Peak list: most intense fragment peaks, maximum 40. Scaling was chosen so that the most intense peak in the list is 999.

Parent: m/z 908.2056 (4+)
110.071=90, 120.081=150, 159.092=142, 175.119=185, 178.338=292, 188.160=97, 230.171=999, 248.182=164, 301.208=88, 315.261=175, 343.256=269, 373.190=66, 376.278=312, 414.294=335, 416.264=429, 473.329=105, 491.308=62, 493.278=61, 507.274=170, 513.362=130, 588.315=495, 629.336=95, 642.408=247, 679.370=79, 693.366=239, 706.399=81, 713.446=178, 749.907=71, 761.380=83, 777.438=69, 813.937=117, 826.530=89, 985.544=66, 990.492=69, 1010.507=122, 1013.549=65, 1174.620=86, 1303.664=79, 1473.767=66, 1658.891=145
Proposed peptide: (tmt)-SRGPGGNSAPFQLQMFDIVC(cam)STSWANTDK(tmt) (prob. 0.90)
Mods: a TMT 6/10/11-plex tag on the N-terminus, carbamidomethylation on C20 and a TMT 6/10/11-plex tag on K29
Calculated mass: 3628.7808 Da
Error: +3.4 ppm
Bonds covered: 10 of 28
Taxon: Homo sapiens
Neutral mass: 3628.793 Da
Order not fixed by the main ion series: S1-A9, P10-F11, M15-D17, I18-W24, N26-T27
Assigned peaks: 120.081 imm F; 159.092 imm W; 230.171 whole tag; 373.190 int PFQ; 376.278 y(1); 491.308 y(2); 507.274 b(9)++; 629.336 b(11)++; 693.366 b(12)++; 706.399 y(4); 749.907 b(13)++; 777.438 y(5); 813.937 b(14)++; 985.544 a(9); 1010.507 b(17)++; 1013.549 b(9)

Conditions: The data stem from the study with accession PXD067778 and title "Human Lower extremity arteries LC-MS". The sample was prepared from Homo sapiens. Conditions of this sample: material: lower extremity artery. Digestion was done with trypsin. These are HCD spectra acquired on TripleTOF 5600.